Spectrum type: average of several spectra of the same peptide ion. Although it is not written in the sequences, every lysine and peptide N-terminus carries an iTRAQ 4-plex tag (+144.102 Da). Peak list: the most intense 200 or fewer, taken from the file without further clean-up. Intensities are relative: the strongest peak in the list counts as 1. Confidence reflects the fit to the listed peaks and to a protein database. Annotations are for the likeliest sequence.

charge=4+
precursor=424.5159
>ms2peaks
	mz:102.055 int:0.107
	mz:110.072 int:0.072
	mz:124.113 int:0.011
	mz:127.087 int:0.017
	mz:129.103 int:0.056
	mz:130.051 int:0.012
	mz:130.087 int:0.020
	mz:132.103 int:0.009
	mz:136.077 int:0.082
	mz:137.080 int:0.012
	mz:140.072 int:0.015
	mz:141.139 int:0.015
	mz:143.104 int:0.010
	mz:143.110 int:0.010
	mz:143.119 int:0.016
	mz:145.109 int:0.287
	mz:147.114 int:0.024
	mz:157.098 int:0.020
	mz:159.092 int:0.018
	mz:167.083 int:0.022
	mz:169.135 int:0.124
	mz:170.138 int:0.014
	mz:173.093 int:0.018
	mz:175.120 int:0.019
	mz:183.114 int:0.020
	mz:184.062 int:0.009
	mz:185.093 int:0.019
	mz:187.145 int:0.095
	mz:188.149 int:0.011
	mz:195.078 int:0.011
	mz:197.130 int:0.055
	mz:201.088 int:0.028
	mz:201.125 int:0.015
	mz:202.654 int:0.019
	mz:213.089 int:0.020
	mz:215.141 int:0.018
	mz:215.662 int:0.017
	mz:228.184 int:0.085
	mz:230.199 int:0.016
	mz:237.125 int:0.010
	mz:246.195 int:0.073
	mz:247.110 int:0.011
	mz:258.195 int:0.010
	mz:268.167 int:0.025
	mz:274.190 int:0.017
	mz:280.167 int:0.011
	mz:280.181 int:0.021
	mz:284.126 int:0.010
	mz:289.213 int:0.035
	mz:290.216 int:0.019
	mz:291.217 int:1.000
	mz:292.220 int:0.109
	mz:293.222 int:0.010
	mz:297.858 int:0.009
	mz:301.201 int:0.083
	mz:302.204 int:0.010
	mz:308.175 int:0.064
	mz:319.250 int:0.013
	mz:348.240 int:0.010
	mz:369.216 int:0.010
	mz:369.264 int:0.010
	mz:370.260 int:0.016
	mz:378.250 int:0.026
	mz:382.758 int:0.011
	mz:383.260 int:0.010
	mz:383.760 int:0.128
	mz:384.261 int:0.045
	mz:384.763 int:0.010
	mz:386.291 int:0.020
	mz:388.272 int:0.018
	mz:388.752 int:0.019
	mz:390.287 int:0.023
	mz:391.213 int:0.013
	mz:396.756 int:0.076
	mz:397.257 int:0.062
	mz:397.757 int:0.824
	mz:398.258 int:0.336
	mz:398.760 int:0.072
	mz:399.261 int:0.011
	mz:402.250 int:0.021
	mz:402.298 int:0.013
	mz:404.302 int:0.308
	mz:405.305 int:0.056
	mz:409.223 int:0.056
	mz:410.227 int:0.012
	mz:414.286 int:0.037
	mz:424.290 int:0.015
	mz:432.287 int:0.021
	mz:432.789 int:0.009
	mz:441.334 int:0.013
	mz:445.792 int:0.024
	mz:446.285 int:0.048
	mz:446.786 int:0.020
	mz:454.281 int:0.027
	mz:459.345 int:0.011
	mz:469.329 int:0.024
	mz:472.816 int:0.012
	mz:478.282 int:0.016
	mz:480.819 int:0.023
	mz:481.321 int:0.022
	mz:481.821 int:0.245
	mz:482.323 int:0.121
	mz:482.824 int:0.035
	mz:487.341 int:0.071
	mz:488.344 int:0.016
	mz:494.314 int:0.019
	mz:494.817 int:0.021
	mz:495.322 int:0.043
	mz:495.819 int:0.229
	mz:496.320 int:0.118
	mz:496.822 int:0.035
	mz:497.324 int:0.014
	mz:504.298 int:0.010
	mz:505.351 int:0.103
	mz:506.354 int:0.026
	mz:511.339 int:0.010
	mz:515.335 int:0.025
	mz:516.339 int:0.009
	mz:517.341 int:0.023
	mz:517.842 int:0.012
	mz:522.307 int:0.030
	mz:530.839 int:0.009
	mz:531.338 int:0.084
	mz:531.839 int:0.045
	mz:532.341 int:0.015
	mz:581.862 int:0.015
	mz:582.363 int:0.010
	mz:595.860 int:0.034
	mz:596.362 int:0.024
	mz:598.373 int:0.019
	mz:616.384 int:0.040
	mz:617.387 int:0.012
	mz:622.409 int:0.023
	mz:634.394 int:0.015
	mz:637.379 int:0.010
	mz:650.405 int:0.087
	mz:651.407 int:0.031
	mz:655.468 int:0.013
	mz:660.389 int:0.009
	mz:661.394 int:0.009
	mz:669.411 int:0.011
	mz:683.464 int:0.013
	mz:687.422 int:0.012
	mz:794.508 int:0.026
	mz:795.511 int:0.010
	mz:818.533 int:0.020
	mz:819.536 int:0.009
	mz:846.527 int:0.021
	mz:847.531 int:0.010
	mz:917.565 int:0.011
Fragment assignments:
102.055,imm E
136.077,imm Y
137.080,imm Y 13C
145.109,cleaved tag
169.135,internal PV-CO
170.138,internal PV-CO 13C
173.093,internal AE-CO
187.145,internal TL-CO
188.149,internal TL-CO 13C
197.130,internal PV
201.088,internal AE
202.654,y2²⁺
215.141,internal TL
268.167,internal PVA
274.190,y1-NH3
280.181,a1
291.217,y1
292.220,y1 13C
293.222,y1 13C2
308.175,b1
370.260,internal KP
386.291,y2-H2O
388.752,b4-H2O²⁺
391.213,b2-H2O
397.757,b4²⁺
398.258,b4²⁺ 13C
398.760,b4²⁺ 13C2
399.261,b4²⁺ 13C3
404.302,y2
405.305,y2 13C
409.223,b2
410.227,b2 13C
446.285,b5²⁺
446.786,b5²⁺ 13C
469.329,internal KPV
487.341,y3-H2O
488.344,y3-H2O 13C
494.314,a3
495.819,b6²⁺
496.320,b6²⁺ 13C
496.822,b6²⁺ 13C2
497.324,b6²⁺ 13C3
504.298,b3-H2O
505.351,y3
506.354,y3 13C
522.307,b3
531.338,b7²⁺
531.839,b7²⁺ 13C
532.341,b7²⁺ 13C2
595.860,b8²⁺
596.362,b8²⁺ 13C
616.384,y4-H2O
617.387,y4-H2O 13C
634.394,y4
637.379,b9-H2O²⁺
687.422,y5-H2O
794.508,b4
795.511,b4 13C
Rank 1: YTLKPVAETLK, 0.99
Bond coverage: 10 of 10
Source protein: Phosphoglycerate kinase (PGK, P27362)
Location: 75-85
Protein's organism: Plasmodium falciparum

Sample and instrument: The specimen is from Plasmodium falciparum. Peptide fragmentation: HCD.